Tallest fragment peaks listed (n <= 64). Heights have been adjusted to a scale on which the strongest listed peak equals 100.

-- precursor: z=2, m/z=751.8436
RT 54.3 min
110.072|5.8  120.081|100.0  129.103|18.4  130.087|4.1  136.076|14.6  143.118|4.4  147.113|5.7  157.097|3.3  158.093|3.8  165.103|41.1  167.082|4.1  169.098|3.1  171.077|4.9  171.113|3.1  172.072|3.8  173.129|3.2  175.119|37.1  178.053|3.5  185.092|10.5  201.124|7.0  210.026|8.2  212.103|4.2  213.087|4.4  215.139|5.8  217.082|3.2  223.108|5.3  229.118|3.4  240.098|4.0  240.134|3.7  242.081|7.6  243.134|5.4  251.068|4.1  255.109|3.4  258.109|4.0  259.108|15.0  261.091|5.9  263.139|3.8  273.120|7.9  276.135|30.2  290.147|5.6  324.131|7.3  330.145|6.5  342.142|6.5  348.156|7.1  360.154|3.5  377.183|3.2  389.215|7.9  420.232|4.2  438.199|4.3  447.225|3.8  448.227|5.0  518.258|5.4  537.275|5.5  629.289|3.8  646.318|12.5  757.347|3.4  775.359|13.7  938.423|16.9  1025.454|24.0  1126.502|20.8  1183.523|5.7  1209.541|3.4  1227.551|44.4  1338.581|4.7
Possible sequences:
* FQTTSYEQEVDR (99%)
Elemental formula: C64H95N17O25; Theoretical neutral mass: 1501.6685 Da; Error: +2.8 ppm; Share of listed intensity explained: 63%; Bond coverage: 10 of 11; Precursor neutral mass: 1501.673 Da
Peak annotations: 120.08: immonium F, 136.08: immonium Y, 158.09: y1-NH3, 175.12: y1, 201.12: internal-EV-CO, 229.12: internal-EV, 240.10: internal-EQ-H2O, 258.11: internal-EQ, 259.11: b2-NH3, 273.12: y2-NH3, 276.14: b2, 290.15: y2, 360.15: b3-NH3, 377.18: b3, 389.22: y3, 518.26: y4, 629.29: y5-NH3, 646.32: y5, 757.35: y6-H2O, 775.36: y6, 938.42: y7, 1025.45: y8, 1126.50: y9, 1209.54: y10-H2O, 1227.55: y10, 1338.58: y11-NH3

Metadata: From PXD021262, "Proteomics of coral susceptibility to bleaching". Sample details: organism: Montipora capitata; material: coral tissue and skeletal matrix. The digestion used trypsin. Mass spectrometer Q Exactive, fragmentation HCD.